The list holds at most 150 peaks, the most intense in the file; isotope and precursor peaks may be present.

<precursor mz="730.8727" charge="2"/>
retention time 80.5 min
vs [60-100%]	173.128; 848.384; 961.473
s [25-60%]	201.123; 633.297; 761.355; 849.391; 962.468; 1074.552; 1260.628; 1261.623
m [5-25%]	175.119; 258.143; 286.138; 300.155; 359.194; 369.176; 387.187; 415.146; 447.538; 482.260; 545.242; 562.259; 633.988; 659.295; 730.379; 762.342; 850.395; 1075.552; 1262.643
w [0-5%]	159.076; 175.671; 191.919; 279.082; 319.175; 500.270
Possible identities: {"TVGELLSQANEGSR": "confident, 99%"}
PTMs: none; Theoretical neutral mass: 1459.7267 Da; Precursor mass error: +2.8 ppm; Share of listed intensity explained: 84%; Bond coverage: 10 of 13; Protein match: Adventurous gliding motility protein U (agmU, Q6MPL7); Protein positions: 39-52; Measured neutral mass: 1459.731 Da
Marked peaks:
- 173.128: a2
- 175.119: y1
- 201.123: b2
- 258.143: b3
- 286.138: internal-VGE
- 300.155: internal-GEL
- 319.175: y3
- 359.194: a4
- 369.176: b4-H2O
- 387.187: b4
- 482.260: b5-H2O
- 500.270: b5
- 562.259: y5
- 633.297: y6
- 761.355: y7
- 848.384: y8
- 849.391: y8 isotope
- 850.395: y8 2nd isotope
- 961.473: y9
- 1074.552: y10
- 1075.552: y10 isotope
- 1260.628: y12
- 1261.623: y12 isotope

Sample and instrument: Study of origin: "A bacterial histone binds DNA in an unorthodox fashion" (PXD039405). Protease for the digest: trypsin. For these spectra the fragmentation method was HCD.